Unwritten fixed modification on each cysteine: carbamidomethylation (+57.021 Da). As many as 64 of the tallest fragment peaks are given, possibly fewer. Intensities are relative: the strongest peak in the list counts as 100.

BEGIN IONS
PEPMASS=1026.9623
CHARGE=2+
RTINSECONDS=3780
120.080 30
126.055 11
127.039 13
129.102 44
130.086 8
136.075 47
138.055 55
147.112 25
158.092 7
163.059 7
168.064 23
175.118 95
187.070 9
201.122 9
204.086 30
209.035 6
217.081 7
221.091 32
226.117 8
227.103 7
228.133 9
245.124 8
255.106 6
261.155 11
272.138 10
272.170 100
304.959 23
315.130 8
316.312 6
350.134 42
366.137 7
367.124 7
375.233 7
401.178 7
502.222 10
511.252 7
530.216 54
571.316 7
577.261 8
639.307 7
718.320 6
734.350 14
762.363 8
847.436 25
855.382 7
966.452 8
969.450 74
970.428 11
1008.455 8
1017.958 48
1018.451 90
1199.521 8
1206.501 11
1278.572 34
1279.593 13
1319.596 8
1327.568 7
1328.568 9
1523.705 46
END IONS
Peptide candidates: {"N(deam)REEPFSSEEIQACLSR": 0.99}
Modifications: deamidation on N1
Elemental formula: C84H133N25O33S
Monoisotopic mass: 2051.9218 Da
Intensity explained: 48%
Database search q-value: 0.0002
From protein: DNA replication licensing factor MCM3 (Mcm3, P25206)
Position in protein: 779-795
Precursor neutral mass: 2051.910 Da
Residues whose order the peaks leave open: P5-F6, S7-E10, Q12-C14, L15-S16
Ion assignments: 120.08 imm F; 158.09 y1-NH3; 175.12 y1; 201.12 int. LS; 217.08 int. SE; 227.10 int. EP; 245.12 y2-NH3; 255.11 b2-NH3; 272.14 b2; 375.23 y3; 401.18 b3; 502.22 a4; 530.22 b4; 734.35 y6; 762.36 y13²⁺; 847.44 y7; 969.45 y16²⁺; 1017.96 parent-H2O²⁺; 1018.45 parent-NH3²⁺; 1206.50 b10; 1279.59 y11; 1319.60 b11; 1523.71 y13

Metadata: Sample origin: Mus musculus. Sample details: material: male germ cells; fraction: fraction 1. enzyme=trypsin. For these measurements the instrument was Q Exactive HF and fragmentation was done by HCD.